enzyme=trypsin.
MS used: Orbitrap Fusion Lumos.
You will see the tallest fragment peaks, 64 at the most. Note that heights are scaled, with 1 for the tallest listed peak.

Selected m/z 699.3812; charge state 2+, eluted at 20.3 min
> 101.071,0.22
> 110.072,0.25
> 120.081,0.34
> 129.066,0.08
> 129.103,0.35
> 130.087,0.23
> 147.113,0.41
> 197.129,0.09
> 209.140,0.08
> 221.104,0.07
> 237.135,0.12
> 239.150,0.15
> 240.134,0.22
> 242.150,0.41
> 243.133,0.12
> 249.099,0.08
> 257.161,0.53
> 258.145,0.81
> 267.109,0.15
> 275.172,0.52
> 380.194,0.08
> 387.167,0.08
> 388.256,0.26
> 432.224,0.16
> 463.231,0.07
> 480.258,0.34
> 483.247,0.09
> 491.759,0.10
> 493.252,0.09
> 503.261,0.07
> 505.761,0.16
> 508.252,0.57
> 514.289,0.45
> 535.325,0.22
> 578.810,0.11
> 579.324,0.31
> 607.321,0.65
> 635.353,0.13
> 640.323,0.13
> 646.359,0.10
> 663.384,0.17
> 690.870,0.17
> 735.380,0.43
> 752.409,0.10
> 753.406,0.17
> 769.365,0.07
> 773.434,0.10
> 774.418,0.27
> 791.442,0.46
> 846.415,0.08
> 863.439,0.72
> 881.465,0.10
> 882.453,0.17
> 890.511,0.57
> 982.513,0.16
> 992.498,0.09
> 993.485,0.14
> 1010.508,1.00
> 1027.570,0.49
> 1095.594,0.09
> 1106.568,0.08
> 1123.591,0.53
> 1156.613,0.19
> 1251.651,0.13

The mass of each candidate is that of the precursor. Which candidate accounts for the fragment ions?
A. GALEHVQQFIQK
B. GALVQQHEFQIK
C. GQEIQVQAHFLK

Option: A; peptide: GALEHVQQFIQK.

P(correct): 99%
Identified fragments:
101.071	a2
110.072	immonium H
120.081	immonium F
129.066	b2
129.103	y1-H2O
130.087	y1-NH3
147.113	y1
209.140	int HV-CO
237.135	int HV
242.150	b3
243.133	int LE
249.099	int EH-H2O
257.161	y2-H2O
258.145	y2-NH3
267.109	int EH
275.172	y2
380.194	int LEH
388.256	y3
432.224	b8^2
480.258	a5
493.252	int HVQQ
503.261	int VQQF
505.761	b9^2
508.252	b5
514.289	y8^2
535.325	y4
578.810	y9^2
579.324	a6
607.321	b6
635.353	y10^2
646.359	y5-NH3
663.384	y5
690.870	precursor-NH3^2
735.380	b7
774.418	y6-NH3
791.442	y6
846.415	b8-NH3
863.439	b8
890.511	y7
982.513	a9
992.498	b9-H2O
993.485	b9-NH3
1010.508	b9
1027.570	y8
1095.594	a10
1106.568	b10-NH3
1123.591	b10
1156.613	y9
1251.651	b11